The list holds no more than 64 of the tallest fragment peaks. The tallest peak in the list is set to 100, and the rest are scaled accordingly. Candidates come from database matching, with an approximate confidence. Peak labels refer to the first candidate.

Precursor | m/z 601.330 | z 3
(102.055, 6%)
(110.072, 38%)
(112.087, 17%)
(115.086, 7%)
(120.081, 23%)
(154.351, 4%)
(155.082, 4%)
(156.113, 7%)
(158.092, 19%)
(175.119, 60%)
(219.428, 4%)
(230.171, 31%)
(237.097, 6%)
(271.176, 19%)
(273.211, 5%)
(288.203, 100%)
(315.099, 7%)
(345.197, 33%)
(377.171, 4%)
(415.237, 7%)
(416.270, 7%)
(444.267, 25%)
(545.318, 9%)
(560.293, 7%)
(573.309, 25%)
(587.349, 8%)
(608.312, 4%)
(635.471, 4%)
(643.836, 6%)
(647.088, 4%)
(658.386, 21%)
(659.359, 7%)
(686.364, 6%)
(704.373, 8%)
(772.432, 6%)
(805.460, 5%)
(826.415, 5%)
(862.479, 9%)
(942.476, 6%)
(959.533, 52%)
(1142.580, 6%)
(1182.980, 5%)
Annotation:
102.055: E immonium
112.087: R-NH3 immonium
120.081: F immonium
155.082: PG internal
158.092: y1-NH3+
175.119: y1+
230.171: tag ion
271.176: y2-NH3+
288.203: y2+
345.197: b1+
416.270: a2+
444.267: b2+
545.318: a3+
573.309: b3+
587.349: y5+
608.312: b9++
643.836: b10++
658.386: y6+
805.460: y7+
826.415: b5-NH3+
862.479: y8+
959.533: y9+
Top candidate: [+229.1629]-DVENRPGFAAVELR (0.99)
Chemical formula: C76[13C]4H129N22[15N]O24
Explained intensity: 77%
Bonds covered: 11 of 13
Protein: Tyrosine-protein kinase SYK (SYK, P43405)
Protein positions: 612-625
Protein's organism: Homo sapiens
Neutral mass: 1800.968 Da
Cleavage: one end was not made by the enzyme
Order not shown by the fragments: N4-R5, V11-E12

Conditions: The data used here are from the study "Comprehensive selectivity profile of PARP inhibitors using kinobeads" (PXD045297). The sample was sourced from Homo sapiens. Kinobeads competition pull-down with PARP inhibitors (olaparib, talazoparib, niraparib) in a lysate mix of human cell lines and placenta, in a 9-point dose-response with TMT quantification. The aim is to find kinase off-targets of each inhibitor. Recorded for this sample: material: lysate mix of HEK293, K-562, HepG2 cells and placenta; method: kinobeads pull-down, TMT labelled. Digestion protease: trypsin.